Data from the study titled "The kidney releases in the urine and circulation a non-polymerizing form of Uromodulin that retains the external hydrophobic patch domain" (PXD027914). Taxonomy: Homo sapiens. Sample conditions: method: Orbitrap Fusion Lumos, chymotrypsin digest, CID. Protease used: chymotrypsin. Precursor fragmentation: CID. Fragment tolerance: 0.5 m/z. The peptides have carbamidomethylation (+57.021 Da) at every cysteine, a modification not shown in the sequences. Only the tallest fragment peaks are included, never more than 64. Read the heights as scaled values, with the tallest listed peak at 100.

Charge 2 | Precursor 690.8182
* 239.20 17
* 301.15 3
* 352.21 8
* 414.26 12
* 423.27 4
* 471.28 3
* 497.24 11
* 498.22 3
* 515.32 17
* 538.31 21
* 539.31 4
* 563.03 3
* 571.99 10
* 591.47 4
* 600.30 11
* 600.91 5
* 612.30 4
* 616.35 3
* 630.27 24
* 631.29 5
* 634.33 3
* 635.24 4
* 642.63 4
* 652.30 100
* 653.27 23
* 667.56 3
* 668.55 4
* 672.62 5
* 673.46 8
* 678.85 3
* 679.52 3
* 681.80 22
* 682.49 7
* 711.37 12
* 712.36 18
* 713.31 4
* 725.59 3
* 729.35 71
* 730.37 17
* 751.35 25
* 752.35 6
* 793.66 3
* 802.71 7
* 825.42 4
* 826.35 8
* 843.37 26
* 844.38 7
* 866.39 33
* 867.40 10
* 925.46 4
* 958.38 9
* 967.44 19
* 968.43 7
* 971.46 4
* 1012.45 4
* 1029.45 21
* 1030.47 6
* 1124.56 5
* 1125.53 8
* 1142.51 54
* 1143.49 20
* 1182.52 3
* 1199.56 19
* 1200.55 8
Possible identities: {"INDATDVNDALGY": "very strong, 99%"}
Modifications: none; Calculated mass: 1379.6205 Da; Mass error: +1.0 ppm; Matched intensity: 87%; Taxon: Homo sapiens; Precursor neutral mass: 1379.622 Da; Order not shown by the fragments: I1-A4
Labelled peaks: y2 (239.20), y3 (352.21), b4 (414.26), y4 (423.27), b5-H2O (497.24), b5 (515.32), y5 (538.31), y5 isotope (539.31), b6-H2O (612.30), b6 (630.27), b6 isotope (631.29), y6-H2O (634.33), y6-NH3 (635.24), y6 (652.30), y6 isotope (653.27), p-H2O++ (681.80), b7-H2O (711.37), b7-NH3 (712.36), b7-NH3 isotope (713.31), b7 (729.35), b7 isotope (730.37), y7 (751.35), y7 isotope (752.35), b8-H2O (825.42), b8-NH3 (826.35), b8 (843.37), b8 isotope (844.38), y8 (866.39), y8 isotope (867.40), b9 (958.38), y9 (967.44), y9 isotope (968.43), b10-NH3 (1012.45), b10 (1029.45), b10 isotope (1030.47), b11-H2O (1124.56), b11-NH3 (1125.53), b11 (1142.51), b11 isotope (1143.49), b12-NH3 (1182.52), b12 (1199.56), b12 isotope (1200.55)